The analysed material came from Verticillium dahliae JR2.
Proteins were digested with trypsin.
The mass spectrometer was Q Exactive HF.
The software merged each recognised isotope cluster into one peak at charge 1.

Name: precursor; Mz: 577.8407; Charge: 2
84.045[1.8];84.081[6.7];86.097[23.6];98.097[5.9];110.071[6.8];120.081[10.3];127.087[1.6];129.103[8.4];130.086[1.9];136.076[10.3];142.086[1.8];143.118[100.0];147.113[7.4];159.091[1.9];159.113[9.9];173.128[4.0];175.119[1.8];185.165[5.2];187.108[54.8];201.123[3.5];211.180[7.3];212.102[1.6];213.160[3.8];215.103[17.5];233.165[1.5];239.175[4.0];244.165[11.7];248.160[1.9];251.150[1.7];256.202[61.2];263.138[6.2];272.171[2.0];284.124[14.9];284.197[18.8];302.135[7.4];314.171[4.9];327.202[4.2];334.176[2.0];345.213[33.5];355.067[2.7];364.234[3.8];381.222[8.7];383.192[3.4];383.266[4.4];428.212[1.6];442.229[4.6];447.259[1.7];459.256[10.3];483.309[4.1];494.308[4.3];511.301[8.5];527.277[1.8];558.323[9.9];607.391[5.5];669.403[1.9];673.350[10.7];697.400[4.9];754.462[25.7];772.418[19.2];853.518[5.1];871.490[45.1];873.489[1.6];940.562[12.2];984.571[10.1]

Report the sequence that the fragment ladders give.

The neutral mass is 1153.667 Da for the 2+ precursor at m/z 577.8407.

y ladder (C-terminus first), start = water + proton (19.018):
y1 147.113: +128.095 = K
y2 248.160: +101.047 = T
y3 345.213: +97.053 = P
y4 459.256: +114.043 = N
y5 558.323: +99.067 = V
y6 673.350: +115.027 = D
y7 772.418: +99.068 = V
y8 871.490: +99.072 = V
y9 984.571: +113.081 = L/I
End of the y ladder to MH+: 170.10 = L/I with the terminal +57.02

The b series is read from the N-terminus and starts from a proton (1.007):
b? 284.197: +283.190 = a stretch of undetermined residues
b? 383.266: +99.069 = V

Matched to [Carbamidomethyl]-IIVVDVNPTK, 1153.671 Da calc. Telling L from I takes more than these masses.

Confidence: probable
Labelled peaks: 84.081 = immonium K-NH3, 86.097 = immonium L/I, 129.103 = y1-H2O, 130.086 = y1-NH3, 143.118 = a1, 147.113 = y1, 185.165 = int IV-CO, 187.108 = int VD-CO, 212.102 = int NP, 213.160 = int IV, 215.103 = int VD, 248.160 = y2, 256.202 = a2, 284.197 = b2, 314.171 = int VVD, 327.202 = y3-H2O, 345.213 = y3, 383.266 = b3, 428.212 = int VDVN, 442.229 = y4-NH3, 459.256 = y4, 558.323 = y5, 673.350 = y6, 772.418 = y7, 871.490 = y8, 984.571 = y9